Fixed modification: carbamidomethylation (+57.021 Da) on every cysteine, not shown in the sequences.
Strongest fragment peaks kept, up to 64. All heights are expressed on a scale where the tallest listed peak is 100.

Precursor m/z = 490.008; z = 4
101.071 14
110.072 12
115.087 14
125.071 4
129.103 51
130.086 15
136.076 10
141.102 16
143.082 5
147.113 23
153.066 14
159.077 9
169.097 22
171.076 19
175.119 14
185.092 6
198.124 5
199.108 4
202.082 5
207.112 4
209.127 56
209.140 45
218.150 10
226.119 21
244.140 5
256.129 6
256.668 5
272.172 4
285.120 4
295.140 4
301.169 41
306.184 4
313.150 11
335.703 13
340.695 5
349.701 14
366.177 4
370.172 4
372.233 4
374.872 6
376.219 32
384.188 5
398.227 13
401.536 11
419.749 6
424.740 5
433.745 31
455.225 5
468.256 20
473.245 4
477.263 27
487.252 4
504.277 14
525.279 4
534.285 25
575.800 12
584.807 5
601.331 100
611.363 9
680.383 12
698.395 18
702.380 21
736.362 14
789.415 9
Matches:
#1 SRKPAASPASNTSTPQSAAK (99%)
Mods: none | Monoisotopic mass: 1956.0025 Da | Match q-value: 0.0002 | Observed mass: 1956.003 Da
Annotated peaks: Imm-Q 101.071 | internal AA-CO 115.087 | y1-H2O 129.103 | y1-NH3 130.086 | internal PA-CO 141.102 | internal AA 143.082 | y1 147.113 | internal AS 159.077 | internal PA 169.097 | internal SP 185.092 | internal PQ-CO 198.124 | internal TP 199.108 | internal SN 202.082 | y2 218.150 | internal PQ 226.119 | b2 244.140 | internal ASP 256.129 | internal PQS-H2O 295.140 | y6^2+ 301.169 | b6^2+ 306.184 | internal PQS 313.150 | b7-H2O^2+ 340.695 | b7^2+ 349.701 | internal PASN 370.172 | b3 372.233 | y4 376.219 | internal PQSA 384.188 | b8^2+ 398.227 | b9-H2O^2+ 424.740 | b9^2+ 433.745 | internal PQSAA 455.225 | b10-H2O^2+ 468.256 | b10^2+ 477.263 | y5-NH3 487.252 | y5 504.277 | b11-H2O^2+ 525.279 | b11^2+ 534.285 | b12-H2O^2+ 575.800 | b12^2+ 584.807 | y6 601.331 | b6 611.363 | b7-H2O 680.383 | b7 698.395 | y7 702.380 | y16-NH3^2+ 736.362 | y8 789.415

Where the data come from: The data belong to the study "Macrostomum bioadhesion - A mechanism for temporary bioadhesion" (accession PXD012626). The sample derives from Macrostomum lignano. Recorded for this sample: strain: DV1; material: tail tissue; extract: deglycosylated. Proteins were proteolysed with trypsin. Fragment spectra were generated by HCD and measured on Q Exactive.